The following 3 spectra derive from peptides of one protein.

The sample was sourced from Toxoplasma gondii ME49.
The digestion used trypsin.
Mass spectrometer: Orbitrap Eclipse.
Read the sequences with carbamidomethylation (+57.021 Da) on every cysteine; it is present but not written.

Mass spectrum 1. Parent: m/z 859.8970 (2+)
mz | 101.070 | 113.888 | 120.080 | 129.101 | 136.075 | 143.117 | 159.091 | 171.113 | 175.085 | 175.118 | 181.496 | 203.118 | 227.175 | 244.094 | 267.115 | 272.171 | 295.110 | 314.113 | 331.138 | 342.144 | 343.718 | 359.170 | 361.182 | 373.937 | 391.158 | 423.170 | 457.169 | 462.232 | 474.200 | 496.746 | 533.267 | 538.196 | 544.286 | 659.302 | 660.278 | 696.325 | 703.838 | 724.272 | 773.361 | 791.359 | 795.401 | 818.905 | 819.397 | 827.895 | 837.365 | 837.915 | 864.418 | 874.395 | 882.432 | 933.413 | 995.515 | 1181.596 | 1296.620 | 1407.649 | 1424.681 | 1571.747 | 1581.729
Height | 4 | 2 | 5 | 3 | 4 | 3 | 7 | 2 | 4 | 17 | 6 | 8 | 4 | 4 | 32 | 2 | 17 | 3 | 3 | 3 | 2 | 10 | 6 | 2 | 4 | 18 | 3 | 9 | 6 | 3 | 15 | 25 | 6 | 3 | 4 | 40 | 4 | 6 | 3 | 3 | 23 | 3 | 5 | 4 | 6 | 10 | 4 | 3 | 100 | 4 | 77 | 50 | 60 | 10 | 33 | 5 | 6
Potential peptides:
  M[Oxidation]FQDWLSVYATADR	99%
Identified fragments: Q immonium = 101.07, F immonium = 120.08, Y immonium = 136.08, W immonium = 159.09, y1 = 175.12, QD internal = 244.09, a2 = 267.12, b2 = 295.11, b3-CH4SO = 359.17, y3 = 361.18, FQD internal = 391.16, b3 = 423.17, y4 = 462.23, b4-CH4SO = 474.20, y5 = 533.27, b4 = 538.20, b5-CH4SO = 660.28, y6 = 696.33, y12-H2O++ = 703.84, b5 = 724.27, b6-CH4SO = 773.36, y7 = 795.40, prec-CH4SO++ = 827.90, b6 = 837.37, y8-H2O = 864.42, y8 = 882.43, y9 = 995.52, y10 = 1181.60, y11 = 1296.62, y12-NH3 = 1407.65, y12 = 1424.68, y13 = 1571.75

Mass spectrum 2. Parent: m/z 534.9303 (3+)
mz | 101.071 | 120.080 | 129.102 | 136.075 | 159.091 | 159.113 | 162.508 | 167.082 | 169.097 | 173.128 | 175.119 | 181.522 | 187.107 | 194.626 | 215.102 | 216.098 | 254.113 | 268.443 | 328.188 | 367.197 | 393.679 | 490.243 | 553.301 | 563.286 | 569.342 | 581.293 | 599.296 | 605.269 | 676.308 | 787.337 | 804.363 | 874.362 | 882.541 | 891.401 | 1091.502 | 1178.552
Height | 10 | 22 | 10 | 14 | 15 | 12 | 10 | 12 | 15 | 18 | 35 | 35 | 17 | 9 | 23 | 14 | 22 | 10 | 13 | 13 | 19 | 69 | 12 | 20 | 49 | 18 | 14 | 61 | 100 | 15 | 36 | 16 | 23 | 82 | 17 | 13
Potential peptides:
  VDLPSSISQADWER	99%
Identified fragments: Q immonium = 101.07, W immonium = 159.09, y1 = 175.12, a2 = 187.11, b2 = 215.10, SQ internal = 216.10, b3 = 328.19, y6-H2O++ = 393.68, y3 = 490.24, b6-H2O = 581.29, b6 = 599.30, y4 = 605.27, y5 = 676.31, y6-NH3 = 787.34, y6 = 804.36, y7-NH3 = 874.36, y7 = 891.40, y9 = 1091.50, y10 = 1178.55

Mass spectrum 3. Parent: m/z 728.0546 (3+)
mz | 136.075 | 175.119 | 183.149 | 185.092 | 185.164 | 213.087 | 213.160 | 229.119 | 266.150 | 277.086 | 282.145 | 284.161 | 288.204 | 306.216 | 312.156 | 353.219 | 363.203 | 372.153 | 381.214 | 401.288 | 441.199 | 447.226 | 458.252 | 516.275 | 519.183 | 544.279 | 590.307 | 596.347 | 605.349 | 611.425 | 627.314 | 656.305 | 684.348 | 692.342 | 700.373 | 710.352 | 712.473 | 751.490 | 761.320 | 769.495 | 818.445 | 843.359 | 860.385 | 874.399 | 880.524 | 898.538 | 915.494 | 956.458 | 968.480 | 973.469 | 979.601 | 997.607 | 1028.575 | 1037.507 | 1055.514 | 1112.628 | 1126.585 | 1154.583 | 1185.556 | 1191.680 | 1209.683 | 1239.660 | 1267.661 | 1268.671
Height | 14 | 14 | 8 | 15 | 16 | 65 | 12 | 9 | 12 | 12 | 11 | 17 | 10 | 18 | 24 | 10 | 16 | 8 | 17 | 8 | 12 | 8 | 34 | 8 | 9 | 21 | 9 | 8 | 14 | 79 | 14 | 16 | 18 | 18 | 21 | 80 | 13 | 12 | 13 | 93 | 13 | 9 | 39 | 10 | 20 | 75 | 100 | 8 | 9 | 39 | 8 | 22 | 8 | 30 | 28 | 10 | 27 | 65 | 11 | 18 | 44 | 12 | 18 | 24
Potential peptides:
  LVDQQM[Oxidation]ELPDVEGTPLLIR	99%
Identified fragments: y1 = 175.12, PD-CO internal = 185.09, a2 = 185.16, PD internal = 213.09, b2 = 213.16, VE internal = 229.12, M[Oxidation]E internal = 277.09, y2 = 288.20, y5++ = 306.22, PDV internal = 312.16, DQQ internal = 372.15, y3 = 401.29, PDVE internal = 441.20, y11-H2O++ = 596.35, y11++ = 605.35, y5 = 611.43, y6 = 712.47, y7-H2O = 751.49, y7 = 769.50, b7-NH3 = 843.36, b7 = 860.39, y8-H2O = 880.52, y8 = 898.54, b8 = 973.47, y9-H2O = 979.60, y9 = 997.61, y10 = 1112.63, b10 = 1185.56, y11-H2O = 1191.68, y11 = 1209.68

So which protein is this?
Nuclear factor NF7 (TGME49_248810, S8ES02).

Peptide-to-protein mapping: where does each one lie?
VDLPSSISQADWER (29-42), MFQDWLSVYATADR (48-61), LVDQQMELPDVEGTPLLIR (390-408).

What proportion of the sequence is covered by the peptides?
Covered residues: 47/497 (9%).